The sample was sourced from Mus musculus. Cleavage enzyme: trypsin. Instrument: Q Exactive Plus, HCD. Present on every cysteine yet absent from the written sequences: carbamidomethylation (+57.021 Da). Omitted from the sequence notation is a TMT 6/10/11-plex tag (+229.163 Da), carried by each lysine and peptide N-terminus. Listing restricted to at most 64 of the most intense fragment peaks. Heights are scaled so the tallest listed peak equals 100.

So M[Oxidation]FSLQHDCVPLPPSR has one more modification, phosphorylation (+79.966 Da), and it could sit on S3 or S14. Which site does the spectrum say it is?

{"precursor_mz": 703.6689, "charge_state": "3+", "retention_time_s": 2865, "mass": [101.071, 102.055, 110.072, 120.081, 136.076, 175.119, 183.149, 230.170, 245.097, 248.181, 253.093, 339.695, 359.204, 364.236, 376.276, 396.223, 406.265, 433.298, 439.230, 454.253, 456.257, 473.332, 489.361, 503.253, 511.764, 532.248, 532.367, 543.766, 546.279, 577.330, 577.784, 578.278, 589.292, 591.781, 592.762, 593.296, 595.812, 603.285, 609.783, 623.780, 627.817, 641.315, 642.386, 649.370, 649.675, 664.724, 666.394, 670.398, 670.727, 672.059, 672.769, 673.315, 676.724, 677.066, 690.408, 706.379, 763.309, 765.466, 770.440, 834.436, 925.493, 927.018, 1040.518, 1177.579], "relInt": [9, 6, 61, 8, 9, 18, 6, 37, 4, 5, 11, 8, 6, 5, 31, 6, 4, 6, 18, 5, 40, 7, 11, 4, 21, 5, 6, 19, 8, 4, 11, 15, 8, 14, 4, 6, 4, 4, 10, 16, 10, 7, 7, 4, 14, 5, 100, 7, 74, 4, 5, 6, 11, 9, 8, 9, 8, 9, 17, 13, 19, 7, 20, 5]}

The observation of y4 at 456.257, y6 at 666.394 and y9 at 1040.518 is consistent with S3 and inconsistent with S14. The peptide is M[Oxidation]FS[Phospho]LQHDCVPLPPSR, with the modification on S3.

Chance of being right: 99%
Marked peaks: 101.071 is imm Q | 110.072 is imm H | 120.081 is imm F | 175.119 is y1 | 230.170 is cleaved tag | 253.093 is internal HD | 359.204 is y3 | 439.230 is y4-NH3 | 456.257 is y4 | 543.766 is b7-H3PO4²⁺ | 589.292 is y10²⁺ | 593.296 is b3-H3PO4 | 623.780 is b8-H3PO4²⁺ | 649.370 is y6-NH3 | 666.394 is y6 | 672.769 is b8²⁺ | 673.315 is b9-H3PO4²⁺ | 706.379 is b4-H3PO4 | 765.466 is y7 | 834.436 is b5-H3PO4 | 925.493 is y8 | 1040.518 is y9 | 1177.579 is y10